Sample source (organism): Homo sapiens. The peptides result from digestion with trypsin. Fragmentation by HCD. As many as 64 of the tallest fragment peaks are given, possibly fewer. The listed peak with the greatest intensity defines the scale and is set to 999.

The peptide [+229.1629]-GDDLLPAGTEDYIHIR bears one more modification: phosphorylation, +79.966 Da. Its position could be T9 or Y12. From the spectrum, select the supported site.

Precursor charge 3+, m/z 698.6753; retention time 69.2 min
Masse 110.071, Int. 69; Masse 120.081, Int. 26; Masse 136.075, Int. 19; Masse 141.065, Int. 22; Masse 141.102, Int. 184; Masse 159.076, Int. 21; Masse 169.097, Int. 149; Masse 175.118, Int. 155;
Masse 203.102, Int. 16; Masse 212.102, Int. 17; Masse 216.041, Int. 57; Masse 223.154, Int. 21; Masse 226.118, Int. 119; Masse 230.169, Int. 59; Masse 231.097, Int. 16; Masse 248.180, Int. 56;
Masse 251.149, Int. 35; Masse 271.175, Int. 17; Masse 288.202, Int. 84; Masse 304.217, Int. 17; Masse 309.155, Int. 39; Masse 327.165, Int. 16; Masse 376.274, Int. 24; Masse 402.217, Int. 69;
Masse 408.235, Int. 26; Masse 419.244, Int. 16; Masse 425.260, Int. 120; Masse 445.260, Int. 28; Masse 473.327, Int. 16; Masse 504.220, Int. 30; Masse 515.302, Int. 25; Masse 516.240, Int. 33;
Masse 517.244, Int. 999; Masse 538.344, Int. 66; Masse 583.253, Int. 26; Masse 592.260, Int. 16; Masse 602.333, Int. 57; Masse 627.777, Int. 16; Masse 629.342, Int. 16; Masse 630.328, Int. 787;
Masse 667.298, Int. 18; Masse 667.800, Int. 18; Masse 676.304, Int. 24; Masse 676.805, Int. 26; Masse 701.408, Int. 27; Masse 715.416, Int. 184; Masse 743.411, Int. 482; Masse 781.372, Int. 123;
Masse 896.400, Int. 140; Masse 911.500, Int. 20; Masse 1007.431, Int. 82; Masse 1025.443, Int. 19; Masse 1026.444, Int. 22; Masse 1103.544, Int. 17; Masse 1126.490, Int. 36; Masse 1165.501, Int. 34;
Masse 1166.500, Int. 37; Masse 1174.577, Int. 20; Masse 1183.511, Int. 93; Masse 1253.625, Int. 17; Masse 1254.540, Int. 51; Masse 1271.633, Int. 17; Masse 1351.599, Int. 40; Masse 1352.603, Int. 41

The modification is assigned to Y12: [+229.1629]-GDDLLPAGTEDY[+79.9663]IHIR. The ions y5+ at 781.372, y6+ at 896.400 and y7+ at 1025.443 fit Y12 and not T9.

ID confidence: 99%
Peaks accounted for:
517.244: b3+
630.328: b4+
743.411: b5+
715.416: a5+
141.102: internal-PA-CO
175.118: y1+
169.097: internal-PA
896.400: y6+
781.372: y5+
425.260: y3+
226.118: internal-PAG
1183.511: y9+
288.202: y2+
1007.431: y7-H2O+
402.217: b2+
110.071: imm. H
538.344: y4+
230.169: intact tag
216.041: imm. Y(ph)
602.333: a4+
1254.540: y10+
1352.603: y11+ isotope
1351.599: y11+
1166.500: y9-H2O+ isotope
1126.490: y8+
251.149: internal-IH
1165.501: y9-H2O+
504.220: y7-H2O++
676.805: y11++ isotope
583.253: y9-H2O++
408.235: y3-NH3+
676.304: y11++
141.065: internal-GT-H2O
1026.444: y7+ isotope
159.076: internal-GT
223.154: internal-IH-CO
911.500: b7+
1025.443: y7+
136.075: imm. Y
667.800: y11-H2O++ isotope
667.298: y11-H2O++
271.175: y2-NH3+
327.165: internal-PAGT
627.777: y10++
203.102: internal-TE-CO
592.260: y9++
231.097: internal-TE